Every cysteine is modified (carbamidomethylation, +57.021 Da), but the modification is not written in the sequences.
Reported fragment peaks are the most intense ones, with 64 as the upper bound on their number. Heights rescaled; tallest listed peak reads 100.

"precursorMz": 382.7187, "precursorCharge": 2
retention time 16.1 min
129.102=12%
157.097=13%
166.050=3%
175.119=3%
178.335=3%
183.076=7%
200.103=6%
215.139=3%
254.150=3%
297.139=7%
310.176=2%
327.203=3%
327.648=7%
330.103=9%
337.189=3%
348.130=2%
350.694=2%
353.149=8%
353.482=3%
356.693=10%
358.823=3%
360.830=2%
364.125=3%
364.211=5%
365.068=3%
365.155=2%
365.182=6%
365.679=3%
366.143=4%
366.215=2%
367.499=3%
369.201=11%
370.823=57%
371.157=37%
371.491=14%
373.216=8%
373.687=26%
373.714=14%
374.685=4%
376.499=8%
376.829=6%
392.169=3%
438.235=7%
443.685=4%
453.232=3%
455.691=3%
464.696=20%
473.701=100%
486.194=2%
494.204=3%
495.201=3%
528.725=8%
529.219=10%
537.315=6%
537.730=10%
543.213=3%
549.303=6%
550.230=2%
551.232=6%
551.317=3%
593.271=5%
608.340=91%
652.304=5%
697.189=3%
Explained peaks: 608.340 is y_5+, 373.714 is parent-H2O++, 157.097 is b_2+, 129.102 is a_2+, 438.235 is y_3+, 327.203 is b_4+, 551.317 is y_4+, 310.176 is y_2+
ID: GVGIQYK (prob. 90%)
PTMs: none
Error: +0.0 ppm
Intensity explained: 23%
Bond coverage: 4 of 6
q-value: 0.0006
From protein: Probable malate:quinone oxidoreductase 1 (mqo1, P65421)
Location: 199-205

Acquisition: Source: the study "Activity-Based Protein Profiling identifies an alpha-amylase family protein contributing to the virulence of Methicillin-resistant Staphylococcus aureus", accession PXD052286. The biological material was derived from Staphylococcus aureus. Live cells labelled with biotinylated probes (2 µM) or DMSO, lysed in RIPA, streptavidin enrichment, on-bead trypsin digestion, C18 cleanup; nanoLC C18 60 min gradient, Orbitrap Exploris 480 DDA Top20; Proteome Discoverer 2.5. Experimental condition: strain: USA300 JE2; material: cells; medium: tryptic soy agar with 100 mM MgCl2; time: 24 h growth; extract: streptavidin enrichment of probe-labelled proteins. Digestion was done with trypsin. The data were collected using CID fragmentation.